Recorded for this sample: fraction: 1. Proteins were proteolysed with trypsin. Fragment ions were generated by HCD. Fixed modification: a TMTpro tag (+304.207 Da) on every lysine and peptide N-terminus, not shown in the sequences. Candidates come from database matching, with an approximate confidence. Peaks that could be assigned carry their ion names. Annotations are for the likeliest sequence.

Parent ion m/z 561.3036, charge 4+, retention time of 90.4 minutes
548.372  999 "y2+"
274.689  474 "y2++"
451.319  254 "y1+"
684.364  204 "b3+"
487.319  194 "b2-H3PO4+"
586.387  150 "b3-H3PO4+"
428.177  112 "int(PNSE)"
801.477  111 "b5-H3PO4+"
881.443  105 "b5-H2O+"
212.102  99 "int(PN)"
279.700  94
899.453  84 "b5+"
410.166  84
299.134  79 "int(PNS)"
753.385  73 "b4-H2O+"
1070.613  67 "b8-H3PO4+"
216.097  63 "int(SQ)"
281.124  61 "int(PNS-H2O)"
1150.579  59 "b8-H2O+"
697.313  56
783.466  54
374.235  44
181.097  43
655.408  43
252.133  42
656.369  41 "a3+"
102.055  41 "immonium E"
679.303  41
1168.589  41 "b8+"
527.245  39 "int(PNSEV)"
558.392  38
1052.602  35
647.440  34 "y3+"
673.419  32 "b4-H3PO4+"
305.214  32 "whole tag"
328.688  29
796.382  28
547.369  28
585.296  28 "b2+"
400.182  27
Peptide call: S(ph)LVSQPTAPNSEVPK
P(correct): 99%
Theoretical neutral mass: 2241.1903 Da; Precursor mass error: -2.2 ppm; Measured neutral mass: 2241.185 Da; Residues whose order the peaks leave open: S1-L2, S4-Q5, P6-A8, P9-E12